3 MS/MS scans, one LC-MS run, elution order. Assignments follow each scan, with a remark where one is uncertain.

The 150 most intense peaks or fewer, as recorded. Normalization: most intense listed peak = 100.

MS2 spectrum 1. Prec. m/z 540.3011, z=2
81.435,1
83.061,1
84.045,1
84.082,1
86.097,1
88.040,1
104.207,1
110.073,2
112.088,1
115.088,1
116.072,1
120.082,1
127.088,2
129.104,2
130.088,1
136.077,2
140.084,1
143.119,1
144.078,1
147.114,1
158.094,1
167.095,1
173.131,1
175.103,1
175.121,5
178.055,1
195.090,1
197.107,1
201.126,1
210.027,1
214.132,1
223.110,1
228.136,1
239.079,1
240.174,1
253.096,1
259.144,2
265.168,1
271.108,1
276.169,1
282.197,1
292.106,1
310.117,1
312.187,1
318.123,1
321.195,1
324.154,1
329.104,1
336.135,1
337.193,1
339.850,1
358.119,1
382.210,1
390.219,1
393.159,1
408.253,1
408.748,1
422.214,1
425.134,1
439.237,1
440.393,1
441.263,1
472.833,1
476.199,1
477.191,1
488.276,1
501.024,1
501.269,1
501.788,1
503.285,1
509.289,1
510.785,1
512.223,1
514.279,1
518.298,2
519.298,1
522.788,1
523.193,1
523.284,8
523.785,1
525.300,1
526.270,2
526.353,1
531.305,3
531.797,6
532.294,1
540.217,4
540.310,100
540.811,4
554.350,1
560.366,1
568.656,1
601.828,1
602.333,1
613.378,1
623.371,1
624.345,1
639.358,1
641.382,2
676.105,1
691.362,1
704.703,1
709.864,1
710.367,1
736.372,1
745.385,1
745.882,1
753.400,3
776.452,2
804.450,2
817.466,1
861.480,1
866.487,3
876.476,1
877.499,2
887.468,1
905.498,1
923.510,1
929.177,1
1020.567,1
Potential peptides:
  (cam)-RLNISYTR | fairly high
Calculated monoisotopic mass: 1078.5883 Da
Neutral mass: 1078.588 Da
Marked peaks: 540.31 -> precursor^2, 531.80 -> precursor-NH3^2, 175.12 -> y1, 540.81 -> precursor^2 iso1, 753.40 -> y6, 531.31 -> precursor-H2O^2, 866.49 -> y7, 804.45 -> b6, 136.08 -> Y immonium, 641.38 -> b5, 259.14 -> y2-NH3, 776.45 -> a6, 877.50 -> a7, 526.27 -> y4, 905.50 -> b7, 86.10 -> L/I immonium, 158.09 -> y1-NH3, 554.35 -> b4, 623.37 -> b5-H2O, 112.09 -> R-NH3 immonium, 639.36 -> y5, 526.35 -> a4, 441.26 -> b3, 276.17 -> y2, 736.37 -> y6-NH3, 312.19 -> b5-H2O^2, 214.13 -> b1, 321.20 -> b5^2, 173.13 -> internal-IS-CO, 439.24 -> y3, 201.13 -> internal-IS, 422.21 -> y3-NH3, 228.14 -> internal-LN, 532.29 -> precursor-NH3^2 iso1

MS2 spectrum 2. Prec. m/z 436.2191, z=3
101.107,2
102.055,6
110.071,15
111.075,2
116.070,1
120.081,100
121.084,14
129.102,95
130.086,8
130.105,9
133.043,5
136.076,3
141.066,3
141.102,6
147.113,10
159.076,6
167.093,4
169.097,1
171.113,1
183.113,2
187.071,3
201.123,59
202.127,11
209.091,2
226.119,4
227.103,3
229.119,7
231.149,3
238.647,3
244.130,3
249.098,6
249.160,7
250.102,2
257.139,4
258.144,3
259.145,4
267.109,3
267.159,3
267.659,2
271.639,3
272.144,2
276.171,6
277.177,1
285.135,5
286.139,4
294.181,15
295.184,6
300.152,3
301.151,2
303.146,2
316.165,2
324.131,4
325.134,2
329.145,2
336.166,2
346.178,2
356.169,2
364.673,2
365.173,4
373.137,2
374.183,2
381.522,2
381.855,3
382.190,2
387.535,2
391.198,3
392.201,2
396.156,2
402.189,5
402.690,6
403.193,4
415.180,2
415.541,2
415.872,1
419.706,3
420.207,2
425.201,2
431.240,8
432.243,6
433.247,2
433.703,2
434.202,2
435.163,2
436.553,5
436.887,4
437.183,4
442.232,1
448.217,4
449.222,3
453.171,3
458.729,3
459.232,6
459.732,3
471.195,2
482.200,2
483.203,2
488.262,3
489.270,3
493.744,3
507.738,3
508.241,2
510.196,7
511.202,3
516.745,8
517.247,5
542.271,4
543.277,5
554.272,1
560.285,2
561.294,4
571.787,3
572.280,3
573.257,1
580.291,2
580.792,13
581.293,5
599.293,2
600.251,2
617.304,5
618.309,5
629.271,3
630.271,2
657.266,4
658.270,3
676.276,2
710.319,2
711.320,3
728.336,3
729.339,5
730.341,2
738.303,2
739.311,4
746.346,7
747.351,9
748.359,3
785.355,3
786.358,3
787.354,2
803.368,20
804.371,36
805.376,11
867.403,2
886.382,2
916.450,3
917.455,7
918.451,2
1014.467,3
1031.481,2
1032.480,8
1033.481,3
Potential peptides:
  FKDLGEE(cam)HFK | very low
  FKDLGEEH(cam)FK | very low
  FKDLGE(cam)EHFK | very low
Neutral mass: 1305.635 Da
Marked peaks under the best match: 120.08 -> F immonium, 129.10 -> y1-H2O, 803.37 -> y6, 294.18 -> y2, 110.07 -> H immonium, 121.08 -> F immonium iso1, 147.11 -> y1, 130.11 -> y1-H2O iso1, 431.24 -> y3, 130.09 -> y1-NH3, 746.35 -> y5, 510.20 -> internal-GEE(cam)H, 276.17 -> b2, 295.18 -> y2 iso1, 102.06 -> E immonium, 617.30 -> y4, 402.19 -> y6^2, 286.14 -> internal-DLG, 259.15 -> b2-NH3, 391.20 -> b3, 244.13 -> b4-NH3^2, 511.20 -> internal-GEE(cam)H iso1, 453.17 -> internal-EE(cam)H, 916.45 -> y7, 728.34 -> y5-H2O, 785.36 -> y6-H2O, 458.73 -> y7^2, 300.15 -> y4-H2O^2, 435.16 -> internal-EE(cam)H-H2O, 364.67 -> y5-H2O^2, 580.29 -> y9^2, 1031.48 -> y8, 392.20 -> b3 iso1, 599.29 -> y4-H2O, 415.18 -> internal-DLGE, 373.14 -> internal-GEE(cam), 101.11 -> K immonium, 111.08 -> H immonium iso1, 277.18 -> b2 iso1

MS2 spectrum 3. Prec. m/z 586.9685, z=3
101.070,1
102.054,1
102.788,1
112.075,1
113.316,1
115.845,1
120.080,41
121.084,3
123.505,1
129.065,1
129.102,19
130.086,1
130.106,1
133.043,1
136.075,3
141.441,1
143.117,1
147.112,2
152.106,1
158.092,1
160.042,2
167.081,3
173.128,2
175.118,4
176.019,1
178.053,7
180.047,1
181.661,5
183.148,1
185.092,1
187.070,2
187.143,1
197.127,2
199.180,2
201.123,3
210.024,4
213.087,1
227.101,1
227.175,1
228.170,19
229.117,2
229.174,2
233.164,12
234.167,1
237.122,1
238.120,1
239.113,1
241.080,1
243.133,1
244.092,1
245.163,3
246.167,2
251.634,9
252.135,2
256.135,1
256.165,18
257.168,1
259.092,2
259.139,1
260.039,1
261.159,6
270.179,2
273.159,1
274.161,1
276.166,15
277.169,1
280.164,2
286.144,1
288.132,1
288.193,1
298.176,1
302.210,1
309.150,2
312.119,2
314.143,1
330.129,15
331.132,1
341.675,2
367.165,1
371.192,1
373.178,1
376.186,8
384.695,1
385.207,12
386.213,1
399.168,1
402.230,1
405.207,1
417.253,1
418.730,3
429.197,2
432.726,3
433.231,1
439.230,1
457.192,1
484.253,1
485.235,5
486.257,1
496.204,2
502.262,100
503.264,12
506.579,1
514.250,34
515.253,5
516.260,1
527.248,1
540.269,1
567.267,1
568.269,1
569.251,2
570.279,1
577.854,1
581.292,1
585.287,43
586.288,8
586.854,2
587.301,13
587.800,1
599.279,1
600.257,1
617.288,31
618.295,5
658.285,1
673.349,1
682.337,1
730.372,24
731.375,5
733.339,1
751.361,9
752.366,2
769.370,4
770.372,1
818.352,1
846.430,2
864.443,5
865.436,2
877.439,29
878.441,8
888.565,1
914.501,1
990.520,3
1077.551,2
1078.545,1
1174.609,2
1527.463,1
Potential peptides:
  (cam)-VVEEAPSIFLDPETR | medium
Neutral mass: 1757.884 Da
Marked peaks: 502.26 -> y4, 585.29 -> b5, 120.08 -> F immonium, 514.25 -> b4, 617.29 -> y5, 877.44 -> y7, 730.37 -> y6, 129.10 -> a1, 228.17 -> a2, 256.17 -> b2, 276.17 -> y2, 330.13 -> internal-EEA, 385.21 -> b3, 503.26 -> y4 iso1, 233.16 -> internal-IF-CO, 251.63 -> y4^2, 751.36 -> b7-H2O, 878.44 -> y7 iso1, 586.29 -> b5 iso1, 376.19 -> internal-FLD, 261.16 -> internal-IF, 618.30 -> y5 iso1, 485.24 -> y4-NH3, 731.38 -> y6 iso1, 864.44 -> b8-H2O, 515.25 -> b4 iso1, 175.12 -> y1, 769.37 -> b7, 167.08 -> internal-PS-H2O, 990.52 -> y8, 121.08 -> F immonium iso1, 201.12 -> internal-SI, 1077.55 -> y9, 252.14 -> y4^2 iso1, 259.09 -> internal-EE, 280.16 -> internal-PSI-H2O, 752.37 -> b7-H2O iso1, 229.12 -> internal-VE, 429.20 -> internal-VEEA, 229.17 -> a2 iso1, 312.12 -> internal-EEA-H2O, 309.15 -> y5^2, 1174.61 -> y10, 173.13 -> internal-SI-CO, 1078.55 -> y9 iso1, 185.09 -> internal-PS, 673.35 -> internal-PSIFLD, 600.26 -> y5-NH3, 516.26 -> b4 iso2, 259.14 -> y2-NH3, 227.10 -> internal-PE, 682.34 -> b6, 405.21 -> y3, 257.17 -> b2 iso1, 234.17 -> internal-IF-CO iso1, 770.37 -> b7 iso1, 386.21 -> b3 iso1, 599.28 -> y5-H2O, 581.29 -> precursor-NH3^3, 331.13 -> internal-EEA iso1, 486.26 -> a4, 298.18 -> internal-PSI, 213.09 -> internal-DP, 102.05 -> E immonium, 484.25 -> y4-H2O, 158.09 -> y1-NH3, 241.08 -> internal-EE-H2O, 277.17 -> y2 iso1, 130.11 -> a1 iso1

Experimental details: Sample from Mus musculus. Experimental condition: material: keratinocytes; genotype: Cre-inducible TurboID-MAP3K1 transgenic. The protease here was trypsin. Setup: Orbitrap Eclipse, HCD.